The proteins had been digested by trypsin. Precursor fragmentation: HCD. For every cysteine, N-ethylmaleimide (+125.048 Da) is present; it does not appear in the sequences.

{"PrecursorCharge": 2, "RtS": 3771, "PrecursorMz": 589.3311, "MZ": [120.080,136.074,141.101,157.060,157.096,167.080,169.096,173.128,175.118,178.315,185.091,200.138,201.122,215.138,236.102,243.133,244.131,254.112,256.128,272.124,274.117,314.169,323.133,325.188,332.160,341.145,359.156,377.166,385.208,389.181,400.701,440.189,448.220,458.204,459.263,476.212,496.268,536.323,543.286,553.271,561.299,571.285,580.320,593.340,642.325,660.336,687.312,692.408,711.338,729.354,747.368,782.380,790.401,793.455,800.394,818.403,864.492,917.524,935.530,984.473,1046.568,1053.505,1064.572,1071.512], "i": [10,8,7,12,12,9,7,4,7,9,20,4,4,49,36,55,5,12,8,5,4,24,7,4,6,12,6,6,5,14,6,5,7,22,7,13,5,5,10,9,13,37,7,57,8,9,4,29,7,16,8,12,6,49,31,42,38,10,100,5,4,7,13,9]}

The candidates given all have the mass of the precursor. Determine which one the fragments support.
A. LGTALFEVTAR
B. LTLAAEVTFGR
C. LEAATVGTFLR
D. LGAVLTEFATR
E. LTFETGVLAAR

LEAATVGTFLR (C).

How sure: 0.99
Matched peaks:
120.080  imm. F
157.096  int(VG)
173.128  int(TV-28)
175.118  y1
201.122  int(TV)
215.138  a2
243.133  b2
244.131  int(AAT)
254.112  int(EAA-18)
272.124  int(EAA)
314.169  b3
385.208  b4
459.263  y9-18^2+
536.323  y4
580.320  prec-18^2+
593.340  y5
692.408  y6
793.455  y7
864.492  y8
917.524  y9-18
935.530  y9
1046.568  y10-18
1064.572  y10